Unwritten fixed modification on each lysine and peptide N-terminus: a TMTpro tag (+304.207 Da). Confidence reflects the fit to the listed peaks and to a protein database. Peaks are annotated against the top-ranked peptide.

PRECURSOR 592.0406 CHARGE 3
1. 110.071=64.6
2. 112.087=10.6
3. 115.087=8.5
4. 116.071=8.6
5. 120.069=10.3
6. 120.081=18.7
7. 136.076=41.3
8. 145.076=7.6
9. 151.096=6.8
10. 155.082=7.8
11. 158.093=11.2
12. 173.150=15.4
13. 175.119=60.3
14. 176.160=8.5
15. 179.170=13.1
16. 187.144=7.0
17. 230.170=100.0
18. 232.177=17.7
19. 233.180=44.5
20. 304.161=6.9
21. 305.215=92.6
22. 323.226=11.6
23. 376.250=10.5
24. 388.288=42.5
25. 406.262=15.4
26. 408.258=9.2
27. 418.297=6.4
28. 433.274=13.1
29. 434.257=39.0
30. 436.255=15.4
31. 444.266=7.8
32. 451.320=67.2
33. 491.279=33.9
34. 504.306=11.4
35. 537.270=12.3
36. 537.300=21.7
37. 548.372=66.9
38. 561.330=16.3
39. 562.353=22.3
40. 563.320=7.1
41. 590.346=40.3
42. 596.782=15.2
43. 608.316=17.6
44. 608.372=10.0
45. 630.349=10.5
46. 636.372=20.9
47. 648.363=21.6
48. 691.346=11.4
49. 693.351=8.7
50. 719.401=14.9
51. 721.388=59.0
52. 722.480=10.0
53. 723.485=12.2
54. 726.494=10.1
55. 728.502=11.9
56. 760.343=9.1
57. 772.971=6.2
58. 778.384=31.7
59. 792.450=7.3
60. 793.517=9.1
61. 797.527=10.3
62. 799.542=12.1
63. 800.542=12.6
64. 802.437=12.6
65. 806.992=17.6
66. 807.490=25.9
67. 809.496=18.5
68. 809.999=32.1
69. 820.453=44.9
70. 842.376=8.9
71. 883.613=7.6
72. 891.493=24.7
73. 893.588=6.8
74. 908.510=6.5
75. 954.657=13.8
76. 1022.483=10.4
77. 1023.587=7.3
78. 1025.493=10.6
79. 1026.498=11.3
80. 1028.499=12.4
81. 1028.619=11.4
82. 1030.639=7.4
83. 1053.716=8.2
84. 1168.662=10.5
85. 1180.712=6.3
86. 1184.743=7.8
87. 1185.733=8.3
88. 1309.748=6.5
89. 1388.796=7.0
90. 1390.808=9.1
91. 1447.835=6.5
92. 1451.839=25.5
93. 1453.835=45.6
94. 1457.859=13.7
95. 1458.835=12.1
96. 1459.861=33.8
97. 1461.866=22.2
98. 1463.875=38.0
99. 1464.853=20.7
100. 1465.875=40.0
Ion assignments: 451.320 = y1 +K, 883.613 = y2 +K, 954.657 = y3 +A, 1053.716 = y4 +V, 434.257 = b1 +E, 491.279 = b2 +G, 590.346 = b3 +V, 721.388 = b4 +M, 820.453 = b5 +V, 891.493 = b6 +A, 802.437 = b5-H2O, 406.262 = a1, 562.353 = a3, 305.215 = intact tag
Potential peptides: {"EGVMVAKK": 0.99}
Mods: only the fixed ones | Precursor error: -0.2 ppm | Share of listed intensity explained: 24% | Cleavages seen: 7 of 7 | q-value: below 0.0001 | Precursor neutral mass: 1773.100 Da

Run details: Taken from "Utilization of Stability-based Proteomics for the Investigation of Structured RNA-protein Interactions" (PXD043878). This sample is of Homo sapiens origin. Recorded for this sample: strain: LNCaP; material: nuclear lysate. Proteins were proteolysed with trypsin. Setup: Orbitrap Exploris 480, HCD.